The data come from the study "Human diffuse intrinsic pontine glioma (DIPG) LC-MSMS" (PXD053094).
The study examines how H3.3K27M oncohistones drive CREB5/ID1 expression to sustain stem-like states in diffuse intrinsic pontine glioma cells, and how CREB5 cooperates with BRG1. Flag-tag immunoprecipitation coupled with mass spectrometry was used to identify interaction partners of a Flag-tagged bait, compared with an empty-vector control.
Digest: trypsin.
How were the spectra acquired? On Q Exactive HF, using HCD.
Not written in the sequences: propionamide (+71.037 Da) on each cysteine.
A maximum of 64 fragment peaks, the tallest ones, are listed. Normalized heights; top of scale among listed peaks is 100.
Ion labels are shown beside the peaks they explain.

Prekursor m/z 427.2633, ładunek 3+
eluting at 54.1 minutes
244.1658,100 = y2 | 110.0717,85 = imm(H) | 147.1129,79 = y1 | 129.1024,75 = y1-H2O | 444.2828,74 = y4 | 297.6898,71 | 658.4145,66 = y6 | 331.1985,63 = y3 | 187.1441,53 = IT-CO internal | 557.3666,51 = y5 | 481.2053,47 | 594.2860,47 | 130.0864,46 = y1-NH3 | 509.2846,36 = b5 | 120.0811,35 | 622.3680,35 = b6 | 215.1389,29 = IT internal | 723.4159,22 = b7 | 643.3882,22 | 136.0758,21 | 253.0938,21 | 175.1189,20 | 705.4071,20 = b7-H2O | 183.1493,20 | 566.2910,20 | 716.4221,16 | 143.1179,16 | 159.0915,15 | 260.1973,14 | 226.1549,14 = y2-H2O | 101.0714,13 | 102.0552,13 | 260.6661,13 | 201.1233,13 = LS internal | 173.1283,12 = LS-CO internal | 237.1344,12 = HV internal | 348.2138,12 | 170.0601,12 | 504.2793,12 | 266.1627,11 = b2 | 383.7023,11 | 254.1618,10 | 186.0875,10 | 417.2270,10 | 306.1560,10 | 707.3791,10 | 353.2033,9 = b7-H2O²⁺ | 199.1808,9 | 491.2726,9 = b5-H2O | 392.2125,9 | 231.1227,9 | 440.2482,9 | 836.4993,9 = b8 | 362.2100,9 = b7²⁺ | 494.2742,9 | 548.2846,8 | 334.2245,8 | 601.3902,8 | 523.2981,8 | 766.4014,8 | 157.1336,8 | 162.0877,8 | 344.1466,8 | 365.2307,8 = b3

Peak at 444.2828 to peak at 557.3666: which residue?
Gap: 113.0838 | Match: leucine or isoleucine (L/I) | Residue mass: 113.0841

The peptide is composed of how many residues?
It has 12 residues.

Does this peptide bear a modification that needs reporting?
No, there is none to report.

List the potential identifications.
KHVSGITLLSPK [99%]